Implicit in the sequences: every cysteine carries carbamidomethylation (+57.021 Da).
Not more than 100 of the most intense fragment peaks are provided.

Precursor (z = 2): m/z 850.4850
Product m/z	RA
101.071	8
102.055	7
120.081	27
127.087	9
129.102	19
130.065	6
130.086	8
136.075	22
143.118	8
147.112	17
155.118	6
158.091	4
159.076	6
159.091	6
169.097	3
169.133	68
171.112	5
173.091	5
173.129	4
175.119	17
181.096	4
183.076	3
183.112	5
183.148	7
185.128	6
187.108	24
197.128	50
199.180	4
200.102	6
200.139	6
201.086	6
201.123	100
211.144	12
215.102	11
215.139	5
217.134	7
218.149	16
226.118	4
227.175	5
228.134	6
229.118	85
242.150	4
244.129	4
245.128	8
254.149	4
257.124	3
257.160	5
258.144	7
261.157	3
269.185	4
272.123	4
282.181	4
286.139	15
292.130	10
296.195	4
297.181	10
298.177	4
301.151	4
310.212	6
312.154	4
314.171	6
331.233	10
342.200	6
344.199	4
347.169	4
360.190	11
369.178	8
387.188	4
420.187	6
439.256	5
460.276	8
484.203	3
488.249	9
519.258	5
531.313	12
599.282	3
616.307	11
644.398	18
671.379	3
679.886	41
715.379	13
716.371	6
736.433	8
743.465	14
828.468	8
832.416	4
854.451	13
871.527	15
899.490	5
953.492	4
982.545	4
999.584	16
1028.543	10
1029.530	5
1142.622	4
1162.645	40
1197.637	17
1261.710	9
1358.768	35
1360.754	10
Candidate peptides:
1. DILPVYQQVLAELAK [almost certain]
PTMs: none
Molecular formula: C79H130N18O23
Calculated monoisotopic mass: 1698.9556 Da
Intensity explained: 68%
Bond coverage: 13 of 14
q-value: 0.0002
Measured neutral mass: 1698.955 Da
Peak identities:
147.112 → y1
218.149 → y2
331.233 → y3
460.276 → y4
531.313 → y5
644.398 → y6
743.465 → y7
871.527 → y8
999.584 → y9
1162.645 → y10
1261.710 → y11
1358.768 → y12
679.886 → y12++
736.433 → y13++
229.118 → b2
342.200 → b3
439.256 → b4
129.102 → y1-H2O
130.086 → y1-NH3
200.139 → y2-H2O
671.379 → y12-NH3++
201.123 → a2
169.133 → internal PV-CO
173.091 → internal AE-CO
183.076 → internal AE-H2O
183.148 → internal LP-CO
185.128 → internal LA
197.128 → internal PV
199.180 → internal IL-CO
201.086 → internal AE
211.144 → internal LP
227.175 → internal IL
228.134 → internal QV
257.124 → internal QQ
292.130 → internal YQ
310.212 → internal LPV
314.171 → internal LAE
360.190 → internal PVY
420.187 → internal YQQ
488.249 → internal PVYQ
519.258 → internal VYQQ
616.307 → internal PVYQQ
715.379 → internal PVYQQV
101.071 → Q immonium
102.055 → E immonium
136.075 → Y immonium

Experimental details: The proteins had been digested by trypsin. How were the spectra acquired? On Q Exactive HF, using HCD.